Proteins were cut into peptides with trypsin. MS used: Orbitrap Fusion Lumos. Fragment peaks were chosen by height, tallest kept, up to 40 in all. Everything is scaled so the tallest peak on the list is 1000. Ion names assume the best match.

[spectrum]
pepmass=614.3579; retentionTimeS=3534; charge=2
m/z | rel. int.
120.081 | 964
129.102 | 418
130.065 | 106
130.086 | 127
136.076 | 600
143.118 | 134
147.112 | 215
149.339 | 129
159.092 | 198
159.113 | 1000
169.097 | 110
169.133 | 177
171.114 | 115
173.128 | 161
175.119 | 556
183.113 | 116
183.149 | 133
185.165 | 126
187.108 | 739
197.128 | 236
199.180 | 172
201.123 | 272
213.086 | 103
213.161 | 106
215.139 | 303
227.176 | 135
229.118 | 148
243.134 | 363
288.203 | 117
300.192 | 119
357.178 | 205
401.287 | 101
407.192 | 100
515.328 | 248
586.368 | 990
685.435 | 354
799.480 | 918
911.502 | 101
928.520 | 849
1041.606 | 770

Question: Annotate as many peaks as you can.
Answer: y1 +R 175.119 | y2 +L 288.203 | y3 +L 401.287 | y4 +N 515.328 | y5 +A 586.368 | y6 +V 685.435 | y7 +N 799.480 | y8 +E 928.520 | y9 +L 1041.606 | b2 +SV 187.108 | b3 +L 300.192 | y8-NH3 911.502 | b2-H2O 169.097 | a2 159.113 | internal VA-CO 143.118 | internal VA 171.114 | internal VL-CO 185.165 | internal LL-CO 199.180 | internal VL 213.161 | internal LE-CO 215.139 | internal LL 227.176 | internal LE 243.134 | internal LEN 357.178

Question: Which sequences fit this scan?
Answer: SVLENVANLLR, 0.99

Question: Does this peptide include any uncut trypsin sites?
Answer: No missed cleavages.

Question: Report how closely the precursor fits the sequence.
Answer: Since the calculated m/z is 614.3564, the error works out to +2.4 ppm.

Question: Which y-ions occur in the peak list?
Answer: y1, y2, y3, y4, y5, y6, y7, y8 and y9.